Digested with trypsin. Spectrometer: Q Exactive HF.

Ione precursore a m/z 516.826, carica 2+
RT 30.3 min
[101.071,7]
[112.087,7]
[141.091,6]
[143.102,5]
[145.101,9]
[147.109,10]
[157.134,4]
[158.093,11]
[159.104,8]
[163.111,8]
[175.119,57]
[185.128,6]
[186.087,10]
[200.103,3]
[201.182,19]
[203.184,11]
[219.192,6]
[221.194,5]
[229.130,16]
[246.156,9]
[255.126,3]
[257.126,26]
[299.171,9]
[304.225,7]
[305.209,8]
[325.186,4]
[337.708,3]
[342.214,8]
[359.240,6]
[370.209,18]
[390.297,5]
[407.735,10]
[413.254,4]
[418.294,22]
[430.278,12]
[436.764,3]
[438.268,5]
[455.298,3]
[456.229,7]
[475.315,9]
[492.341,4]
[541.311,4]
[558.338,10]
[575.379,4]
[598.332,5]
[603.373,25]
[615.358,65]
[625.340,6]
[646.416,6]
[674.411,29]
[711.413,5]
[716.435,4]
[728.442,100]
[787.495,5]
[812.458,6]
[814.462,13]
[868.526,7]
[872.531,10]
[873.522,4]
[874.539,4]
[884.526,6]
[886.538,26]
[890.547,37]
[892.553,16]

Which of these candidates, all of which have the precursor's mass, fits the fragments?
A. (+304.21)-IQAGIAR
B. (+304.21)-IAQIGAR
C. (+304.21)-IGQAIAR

The answer is C. Looking at matched b and y ions, we get 7 for A, 5 for B and 11 for C.

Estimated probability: 99%
Peaks accounted for: 101.071 [imm. Q] | 112.087 [imm. R-NH3] | 158.093 [y1-NH3] | 175.119 [y1] | 229.130 [y2-NH3] | 246.156 [y2] | 257.126 [GQA internal] | 342.214 [y3-NH3] | 359.240 [y3] | 370.209 [GQAI internal] | 390.297 [a1] | 413.254 [y4-NH3] | 418.294 [b1] | 430.278 [y4] | 475.315 [b2] | 541.311 [y5-NH3] | 558.338 [y5] | 575.379 [a3] | 598.332 [y6-NH3] | 603.373 [b3] | 615.358 [y6] | 646.416 [a4] | 674.411 [b4] | 787.495 [b5]